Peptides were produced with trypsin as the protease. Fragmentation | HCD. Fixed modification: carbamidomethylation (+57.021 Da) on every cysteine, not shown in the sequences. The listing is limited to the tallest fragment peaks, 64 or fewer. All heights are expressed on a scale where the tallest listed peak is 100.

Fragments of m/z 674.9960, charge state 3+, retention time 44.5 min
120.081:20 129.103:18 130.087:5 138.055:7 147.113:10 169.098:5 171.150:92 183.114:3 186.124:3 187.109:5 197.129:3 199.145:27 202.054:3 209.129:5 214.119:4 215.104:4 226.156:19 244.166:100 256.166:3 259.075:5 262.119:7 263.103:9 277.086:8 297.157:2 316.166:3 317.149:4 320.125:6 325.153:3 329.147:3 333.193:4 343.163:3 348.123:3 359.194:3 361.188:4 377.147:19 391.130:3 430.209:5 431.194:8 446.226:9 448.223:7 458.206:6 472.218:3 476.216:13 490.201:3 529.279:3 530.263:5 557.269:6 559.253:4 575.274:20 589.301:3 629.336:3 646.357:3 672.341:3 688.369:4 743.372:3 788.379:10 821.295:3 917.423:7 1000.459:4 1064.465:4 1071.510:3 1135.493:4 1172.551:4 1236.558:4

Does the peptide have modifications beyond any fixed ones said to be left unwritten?
Yes, the peptide is modified: oxidation on M11.

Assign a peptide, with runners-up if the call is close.
VVGGFDVLTAM[+15.9949]ENVESDPK (confidence 99%)

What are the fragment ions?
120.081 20 imm(F)
129.103 18 y1-H2O
130.087 5 y1-NH3
138.055 7 unknown
147.113 10 y1
169.098 5 unknown
171.150 92 a2
183.114 3 unknown
186.124 3 internal NV-CO
187.109 5 unknown
197.129 3 unknown
199.145 27 b2
202.054 3 unknown
209.129 5 unknown
214.119 4 internal NV
215.104 4 y4-NH3²⁺
226.156 19 y2-H2O
244.166 100 y2
256.166 3 b3
259.075 5 internal M[+15.9949]E-H2O
262.119 7 internal GGF
263.103 9 internal FD
277.086 8 internal M[+15.9949]E
297.157 2 unknown
316.166 3 unknown
317.149 4 unknown
320.125 6 internal GFD
325.153 3 internal ENV-H2O
329.147 3 unknown
333.193 4 unknown
343.163 3 internal ENV
348.123 3 internal AM[+15.9949]E
359.194 3 y3
361.188 4 internal VGGF
377.147 19 internal GGFD
391.130 3 internal M[+15.9949]EN
430.209 5 unknown
431.194 8 unknown
446.226 9 y4
448.223 7 unknown
458.206 6 unknown
472.218 3 unknown
476.216 13 unknown
490.201 3 internal M[+15.9949]ENV
529.279 3 unknown
530.263 5 unknown
557.269 6 b6-H2O
559.253 4 y10-H2O²⁺
575.274 20 unknown
589.301 3 unknown
629.336 3 unknown
646.357 3 unknown
672.341 3 unknown
688.369 4 unknown
743.372 3 unknown
788.379 10 y7
821.295 3 unknown
917.423 7 y8
1000.459 4 y9-CH4SO
1064.465 4 y9
1071.510 3 unknown
1135.493 4 y10
1172.551 4 y11-CH4SO
1236.558 4 y11

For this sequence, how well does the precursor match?
Using the theoretical m/z of 674.9945, one obtains an error of +2.3 ppm.